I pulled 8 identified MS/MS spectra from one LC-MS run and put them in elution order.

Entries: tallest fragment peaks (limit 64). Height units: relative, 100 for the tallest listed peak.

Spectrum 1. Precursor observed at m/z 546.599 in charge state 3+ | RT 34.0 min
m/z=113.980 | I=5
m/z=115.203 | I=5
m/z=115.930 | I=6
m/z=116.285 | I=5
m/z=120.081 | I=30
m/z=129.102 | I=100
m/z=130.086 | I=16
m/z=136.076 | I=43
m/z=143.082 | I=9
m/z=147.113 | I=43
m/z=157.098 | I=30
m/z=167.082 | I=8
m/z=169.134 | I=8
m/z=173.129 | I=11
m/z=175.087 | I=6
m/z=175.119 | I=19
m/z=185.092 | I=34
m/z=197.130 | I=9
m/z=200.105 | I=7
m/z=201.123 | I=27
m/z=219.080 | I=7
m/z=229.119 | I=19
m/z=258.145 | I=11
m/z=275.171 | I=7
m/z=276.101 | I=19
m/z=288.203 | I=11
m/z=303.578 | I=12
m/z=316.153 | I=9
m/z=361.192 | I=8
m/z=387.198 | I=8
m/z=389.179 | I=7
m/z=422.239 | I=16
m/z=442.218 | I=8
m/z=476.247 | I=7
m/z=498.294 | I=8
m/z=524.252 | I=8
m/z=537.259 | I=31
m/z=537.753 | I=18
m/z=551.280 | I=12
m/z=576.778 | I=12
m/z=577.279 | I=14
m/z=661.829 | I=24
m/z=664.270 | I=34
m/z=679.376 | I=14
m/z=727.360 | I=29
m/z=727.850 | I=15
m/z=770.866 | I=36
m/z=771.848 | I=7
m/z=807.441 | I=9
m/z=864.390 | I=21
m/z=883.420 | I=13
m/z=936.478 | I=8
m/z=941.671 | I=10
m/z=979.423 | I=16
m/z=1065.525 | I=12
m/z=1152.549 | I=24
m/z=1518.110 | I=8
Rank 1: PSMGLSEEQKEFQK - confident, 99%
Explained intensity: 59% | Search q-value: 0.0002 | Protein's organism: Bos taurus | Residues whose order the peaks leave open: G4-L5
Peak assignments:
| m/z | ion |
|---|---|
| 120.081 | imm. F |
| 129.102 | y1-H2O |
| 130.086 | y1-NH3 |
| 147.113 | y1 |
| 157.098 | a2 |
| 167.082 | b2-H2O |
| 173.129 | internal LS-CO |
| 185.092 | b2 |
| 201.123 | internal LS |
| 219.080 | internal SM |
| 258.145 | y2-NH3 |
| 275.171 | y2 |
| 276.101 | internal SMG |
| 422.239 | y3 |
| 524.252 | y8-H2O++ |
| 551.280 | y4 |
| 576.778 | y9++ |
| 577.279 | y9++ iso1 |
| 661.829 | y11++ |
| 679.376 | y5 |
| 727.360 | y12++ |
| 770.866 | y13++ |
| 807.441 | y6 |
| 936.478 | y7 |
| 1065.525 | y8 |
| 1152.549 | y9 |

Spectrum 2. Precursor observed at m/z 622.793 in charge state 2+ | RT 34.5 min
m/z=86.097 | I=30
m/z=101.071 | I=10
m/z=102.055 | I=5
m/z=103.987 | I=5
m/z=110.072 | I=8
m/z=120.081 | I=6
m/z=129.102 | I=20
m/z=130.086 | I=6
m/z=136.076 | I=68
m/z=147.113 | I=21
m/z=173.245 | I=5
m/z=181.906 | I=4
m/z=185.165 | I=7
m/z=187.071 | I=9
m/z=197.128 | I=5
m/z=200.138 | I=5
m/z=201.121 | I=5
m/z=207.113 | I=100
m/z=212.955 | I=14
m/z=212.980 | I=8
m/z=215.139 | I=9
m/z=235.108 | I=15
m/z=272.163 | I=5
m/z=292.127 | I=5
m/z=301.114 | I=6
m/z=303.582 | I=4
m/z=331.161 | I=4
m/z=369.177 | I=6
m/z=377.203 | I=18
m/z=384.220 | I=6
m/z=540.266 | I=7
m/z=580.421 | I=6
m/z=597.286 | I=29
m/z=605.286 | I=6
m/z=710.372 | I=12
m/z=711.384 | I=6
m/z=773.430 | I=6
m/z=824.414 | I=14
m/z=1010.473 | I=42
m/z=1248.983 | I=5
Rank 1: AYGENIGYSE(+14.02)K - probable, 90%
Explained intensity: 75% | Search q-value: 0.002 | Protein's organism: Bos taurus | Residues whose order the peaks leave open: A1-Y2, S9-E10
Peak assignments:
| m/z | ion |
|---|---|
| 86.097 | imm. L/I |
| 102.055 | imm. E |
| 129.102 | y1-H2O |
| 130.086 | y1-NH3 |
| 136.076 | imm. Y |
| 147.113 | y1 |
| 187.071 | internal GE |
| 207.113 | a2 |
| 235.108 | b2 |
| 272.163 | y2-H2O |
| 292.127 | b3 |
| 301.114 | internal GEN |
| 377.203 | y3 |
| 540.266 | y4 |
| 597.286 | y5 |
| 710.372 | y6 |
| 824.414 | y7 |
| 1010.473 | y9 |

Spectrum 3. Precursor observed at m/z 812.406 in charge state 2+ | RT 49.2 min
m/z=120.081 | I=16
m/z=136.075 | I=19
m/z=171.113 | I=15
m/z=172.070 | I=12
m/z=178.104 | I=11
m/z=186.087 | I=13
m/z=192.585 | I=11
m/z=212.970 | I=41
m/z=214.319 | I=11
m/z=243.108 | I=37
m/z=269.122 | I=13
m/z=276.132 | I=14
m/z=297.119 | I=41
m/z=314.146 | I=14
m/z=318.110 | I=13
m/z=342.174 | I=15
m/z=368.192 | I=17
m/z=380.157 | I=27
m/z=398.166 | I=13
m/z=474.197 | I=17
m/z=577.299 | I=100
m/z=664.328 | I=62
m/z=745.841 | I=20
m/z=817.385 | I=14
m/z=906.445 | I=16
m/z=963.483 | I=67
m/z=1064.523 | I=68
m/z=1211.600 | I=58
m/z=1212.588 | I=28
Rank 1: VANGAFTGEISPGM(+31.99)IK - probable, 85%
Explained intensity: 65% | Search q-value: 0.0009 | Protein's organism: Bos taurus | Residues whose order the peaks leave open: V1-A2, N3-G4, E9-I10, P12-K16
Peak assignments:
| m/z | ion |
|---|---|
| 120.081 | imm. F |
| 171.113 | b2 |
| 172.070 | internal NG |
| 186.087 | internal AN |
| 243.108 | internal ANG |
| 276.132 | internal GAF |
| 314.146 | internal ANGA |
| 318.110 | internal PGM(+31.99) |
| 342.174 | b4 |
| 577.299 | y5 |
| 664.328 | y6 |
| 906.445 | y8 |
| 963.483 | y9 |
| 1064.523 | y10 |
| 1211.600 | y11 |

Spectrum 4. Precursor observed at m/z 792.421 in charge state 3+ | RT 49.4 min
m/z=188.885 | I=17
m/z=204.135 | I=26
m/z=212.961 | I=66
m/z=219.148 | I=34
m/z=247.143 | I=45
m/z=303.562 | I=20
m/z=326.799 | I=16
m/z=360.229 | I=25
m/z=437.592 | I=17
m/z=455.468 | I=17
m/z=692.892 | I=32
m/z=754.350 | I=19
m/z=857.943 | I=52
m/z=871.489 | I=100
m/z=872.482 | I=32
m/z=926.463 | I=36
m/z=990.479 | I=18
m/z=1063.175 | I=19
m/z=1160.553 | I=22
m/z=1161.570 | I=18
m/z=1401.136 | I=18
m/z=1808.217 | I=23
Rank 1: VFIYHGSAN(+0.98)GINTKPTQVLEGK selected as M+1 - probable, 90%
Explained intensity: 53% | Protein's organism: Bos taurus | Residues whose order the peaks leave open: V1-F2, Y4-H5, G6-N9, G10-I11, N12-K14, P15-E20, G21-K22
Peak assignments:
| m/z | ion |
|---|---|
| 204.135 | y2 |
| 219.148 | a2 |
| 247.143 | b2 |
| 360.229 | b3 |
| 692.892 | y13++ |
| 857.943 | y17++ |
| 871.489 | y8 |
| 990.479 | b9 |
| 1160.553 | b11 |

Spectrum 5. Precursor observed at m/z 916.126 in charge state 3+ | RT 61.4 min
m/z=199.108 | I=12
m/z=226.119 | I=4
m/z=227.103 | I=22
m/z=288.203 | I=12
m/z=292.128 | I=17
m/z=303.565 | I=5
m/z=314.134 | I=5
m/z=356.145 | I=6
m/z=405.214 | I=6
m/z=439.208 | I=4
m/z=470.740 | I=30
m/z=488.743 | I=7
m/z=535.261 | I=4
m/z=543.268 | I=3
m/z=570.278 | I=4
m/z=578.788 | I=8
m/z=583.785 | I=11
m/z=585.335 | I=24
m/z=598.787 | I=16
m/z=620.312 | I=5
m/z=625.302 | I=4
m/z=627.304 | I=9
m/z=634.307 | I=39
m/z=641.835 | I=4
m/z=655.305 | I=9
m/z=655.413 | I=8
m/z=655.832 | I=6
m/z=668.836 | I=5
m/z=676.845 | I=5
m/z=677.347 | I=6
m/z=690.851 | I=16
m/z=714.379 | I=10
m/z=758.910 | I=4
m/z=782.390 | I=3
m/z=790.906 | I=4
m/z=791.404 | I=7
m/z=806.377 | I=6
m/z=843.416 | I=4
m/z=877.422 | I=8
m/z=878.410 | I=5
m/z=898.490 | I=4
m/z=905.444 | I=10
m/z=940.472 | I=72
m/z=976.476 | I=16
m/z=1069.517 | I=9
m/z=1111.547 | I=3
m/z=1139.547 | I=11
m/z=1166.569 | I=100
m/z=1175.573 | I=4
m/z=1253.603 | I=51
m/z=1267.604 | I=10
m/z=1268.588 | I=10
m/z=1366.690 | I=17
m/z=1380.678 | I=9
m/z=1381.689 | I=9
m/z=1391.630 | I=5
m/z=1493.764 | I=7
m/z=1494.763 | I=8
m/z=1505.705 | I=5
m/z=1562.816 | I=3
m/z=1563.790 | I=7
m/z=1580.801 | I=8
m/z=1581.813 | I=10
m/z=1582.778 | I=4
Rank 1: APSSPNSHVVYQLLSPEPEEPAELR - confident, 99%
Explained intensity: 81% | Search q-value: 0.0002 | Protein's organism: Bos taurus | Residues whose order the peaks leave open: A1-V9, P21-E23, L24-R25
Peak assignments:
| m/z | ion |
|---|---|
| 199.108 | internal PE-CO |
| 227.103 | internal PE |
| 288.203 | y2 |
| 292.128 | internal YQ |
| 314.134 | internal SPE |
| 356.145 | internal EPE |
| 405.214 | internal YQL |
| 439.208 | b9++ |
| 470.740 | y8++ |
| 488.743 | b10++ |
| 535.261 | y9++ |
| 570.278 | b11++ |
| 583.785 | y10++ |
| 585.335 | y5 |
| 625.302 | b12-H2O++ |
| 627.304 | y11++ |
| 634.307 | b12++ |
| 690.851 | b13++ |
| 714.379 | y6 |
| 782.390 | b15-NH3++ |
| 790.906 | b15++ |
| 791.404 | b15++ iso1 |
| 843.416 | y7 |
| 877.422 | b9 |
| 940.472 | y8 |
| 976.476 | b10 |
| 1069.517 | y9 |
| 1111.547 | a11 |
| 1139.547 | b11 |
| 1166.569 | y10 |
| 1253.603 | y11 |
| 1267.604 | b12 |
| 1366.690 | y12 |
| 1380.678 | b13 |
| 1381.689 | b13 iso1 |
| 1493.764 | b14 |
| 1494.763 | b14 iso1 |
| 1563.790 | b15-NH3 |
| 1580.801 | b15 |
| 1581.813 | b15 iso1 |

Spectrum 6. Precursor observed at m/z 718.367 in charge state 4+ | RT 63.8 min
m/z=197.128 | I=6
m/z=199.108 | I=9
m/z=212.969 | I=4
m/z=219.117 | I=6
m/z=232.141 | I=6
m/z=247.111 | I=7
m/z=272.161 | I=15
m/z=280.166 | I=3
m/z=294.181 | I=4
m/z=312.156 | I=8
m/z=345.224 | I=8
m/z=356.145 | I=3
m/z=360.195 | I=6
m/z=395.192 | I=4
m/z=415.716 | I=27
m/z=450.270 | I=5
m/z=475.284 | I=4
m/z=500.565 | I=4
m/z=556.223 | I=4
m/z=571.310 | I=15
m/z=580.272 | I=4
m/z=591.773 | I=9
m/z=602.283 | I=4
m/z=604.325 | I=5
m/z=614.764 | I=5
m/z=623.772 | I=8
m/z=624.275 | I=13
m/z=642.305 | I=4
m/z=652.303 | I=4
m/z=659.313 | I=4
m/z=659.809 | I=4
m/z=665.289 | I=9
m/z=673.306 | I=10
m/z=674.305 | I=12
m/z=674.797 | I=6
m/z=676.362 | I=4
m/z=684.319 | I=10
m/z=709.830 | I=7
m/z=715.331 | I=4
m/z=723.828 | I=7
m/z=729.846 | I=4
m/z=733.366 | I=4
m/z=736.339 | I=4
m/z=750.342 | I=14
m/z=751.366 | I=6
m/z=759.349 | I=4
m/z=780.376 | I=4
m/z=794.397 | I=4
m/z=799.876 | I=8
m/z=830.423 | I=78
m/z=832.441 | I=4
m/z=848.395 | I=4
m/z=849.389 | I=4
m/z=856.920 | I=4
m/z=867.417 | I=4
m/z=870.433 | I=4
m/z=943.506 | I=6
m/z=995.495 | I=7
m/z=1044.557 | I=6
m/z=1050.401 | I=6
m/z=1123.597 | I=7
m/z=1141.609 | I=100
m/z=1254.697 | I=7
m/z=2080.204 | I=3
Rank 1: VATPVDWKN(+0.98)GDSVM(+15.99)VLPTIPEEEAKK - probable, 90%
Explained intensity: 66% | Protein's organism: Bos taurus | Residues whose order the peaks leave open: V1-T3, P4-M14, E23-K26
Peak assignments:
| m/z | ion |
|---|---|
| 197.128 | internal PV |
| 199.108 | internal TP |
| 219.117 | internal VM(+15.99)-CO |
| 247.111 | internal VM(+15.99) |
| 272.161 | b3 |
| 312.156 | internal PVD |
| 356.145 | internal PEE |
| 360.195 | internal M(+15.99)VL |
| 415.716 | y7++ |
| 450.270 | b5-H2O |
| 475.284 | y4 |
| 556.223 | internal PEEEA |
| 571.310 | y10++ |
| 604.325 | y5 |
| 684.319 | internal PEEEAK |
| 733.366 | y6 |
| 750.342 | b14-H2O++ |
| 751.366 | b7-H2O |
| 759.349 | b14++ |
| 799.876 | b15-H2O++ |
| 830.423 | y7 |
| 856.920 | b16-NH3++ |
| 943.506 | y8 |
| 995.495 | b9-NH3 |
| 1044.557 | y9 |
| 1123.597 | y10-H2O |
| 1141.609 | y10 |
| 1254.697 | y11 |

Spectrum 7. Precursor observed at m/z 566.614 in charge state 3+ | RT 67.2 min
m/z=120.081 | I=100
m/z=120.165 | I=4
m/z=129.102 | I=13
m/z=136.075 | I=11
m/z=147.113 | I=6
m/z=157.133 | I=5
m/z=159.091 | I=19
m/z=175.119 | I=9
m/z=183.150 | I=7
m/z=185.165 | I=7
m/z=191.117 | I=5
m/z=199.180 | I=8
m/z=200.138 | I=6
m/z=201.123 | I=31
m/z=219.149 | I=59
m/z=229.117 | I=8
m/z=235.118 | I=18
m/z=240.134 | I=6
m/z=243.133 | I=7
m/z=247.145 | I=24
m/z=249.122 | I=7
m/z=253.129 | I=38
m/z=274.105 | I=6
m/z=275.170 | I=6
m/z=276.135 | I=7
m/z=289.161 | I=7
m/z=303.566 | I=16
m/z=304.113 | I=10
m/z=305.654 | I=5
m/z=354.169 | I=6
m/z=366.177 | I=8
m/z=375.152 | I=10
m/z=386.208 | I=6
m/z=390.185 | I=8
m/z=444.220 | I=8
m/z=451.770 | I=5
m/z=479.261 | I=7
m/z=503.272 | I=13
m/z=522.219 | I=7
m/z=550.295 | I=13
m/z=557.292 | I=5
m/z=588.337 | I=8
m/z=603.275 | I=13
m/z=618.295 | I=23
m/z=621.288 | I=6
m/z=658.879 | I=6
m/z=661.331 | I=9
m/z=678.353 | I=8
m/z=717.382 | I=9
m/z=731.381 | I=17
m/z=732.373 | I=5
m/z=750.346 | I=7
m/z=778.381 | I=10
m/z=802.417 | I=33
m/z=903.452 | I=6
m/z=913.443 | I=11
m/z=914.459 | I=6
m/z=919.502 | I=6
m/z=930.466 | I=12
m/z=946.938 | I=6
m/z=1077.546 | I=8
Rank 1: VFTSDAFQALDLHPH - confident, 99%
Explained intensity: 64% | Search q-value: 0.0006 | Protein's organism: Bos taurus | Residues whose order the peaks leave open: V1-F2, T3-A6, P14-H15
Peak assignments:
| m/z | ion |
|---|---|
| 120.081 | imm. F |
| 201.123 | internal LD-CO |
| 219.149 | a2 |
| 229.117 | internal LD |
| 235.118 | y2-H2O |
| 247.145 | b2 |
| 249.122 | internal FT |
| 253.129 | y2 |
| 274.105 | internal SDA |
| 276.135 | internal FQ |
| 304.113 | internal TSD |
| 366.177 | internal DLH |
| 375.152 | internal TSDA |
| 390.185 | y3 |
| 479.261 | internal LDLH |
| 503.272 | y4 |
| 603.275 | b6-H2O |
| 618.295 | y5 |
| 621.288 | b6 |
| 731.381 | y6 |
| 750.346 | b7-H2O |
| 802.417 | y7 |
| 913.443 | y8-NH3 |
| 930.466 | y8 |
| 1077.546 | y9 |

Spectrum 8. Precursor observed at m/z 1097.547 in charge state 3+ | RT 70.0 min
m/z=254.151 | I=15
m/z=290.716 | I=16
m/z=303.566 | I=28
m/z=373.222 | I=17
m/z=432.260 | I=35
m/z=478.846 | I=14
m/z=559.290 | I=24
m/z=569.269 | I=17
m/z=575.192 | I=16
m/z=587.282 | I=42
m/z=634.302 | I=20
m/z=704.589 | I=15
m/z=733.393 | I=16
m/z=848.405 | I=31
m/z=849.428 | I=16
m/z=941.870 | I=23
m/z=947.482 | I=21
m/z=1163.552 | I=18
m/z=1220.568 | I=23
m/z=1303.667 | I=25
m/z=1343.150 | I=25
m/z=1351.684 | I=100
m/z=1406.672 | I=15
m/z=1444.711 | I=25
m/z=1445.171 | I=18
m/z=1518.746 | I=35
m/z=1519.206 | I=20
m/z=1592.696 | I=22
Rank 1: GPVFGEPPALPHAGAVSLGEGQGSEVDVSDLGSR selected as M+2 - probable, 90%
Explained intensity: 57% | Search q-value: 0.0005 | Protein's organism: Bos taurus | Residues whose order the peaks leave open: G1-V3, G5-E6, P7-Q22, S24-E25, V28-D30, L31-R34
Peak assignments:
| m/z | ion |
|---|---|
| 254.151 | b3 |
| 432.260 | y4 |
| 559.290 | a6 |
| 569.269 | b6-H2O |
| 587.282 | b6 |
| 733.393 | y7 |
| 848.405 | y8 |
| 947.482 | y9 |
| 1163.552 | y11 |
| 1220.568 | y12 |
| 1343.150 | y28-NH3++ |
| 1351.684 | y28++ |
| 1444.711 | y30++ |

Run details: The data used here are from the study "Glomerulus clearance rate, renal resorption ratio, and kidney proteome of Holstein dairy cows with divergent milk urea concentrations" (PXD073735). The sample was taken from Bos taurus. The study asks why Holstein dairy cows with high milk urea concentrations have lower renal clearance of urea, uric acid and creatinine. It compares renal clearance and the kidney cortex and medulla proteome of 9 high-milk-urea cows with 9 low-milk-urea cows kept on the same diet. Experimental condition: strain: German Holstein; material: kidney cortex and medulla; medium: total mixed ration, 15% crude protein. The digest was prepared with trypsin. Which instrument? Q Exactive HF.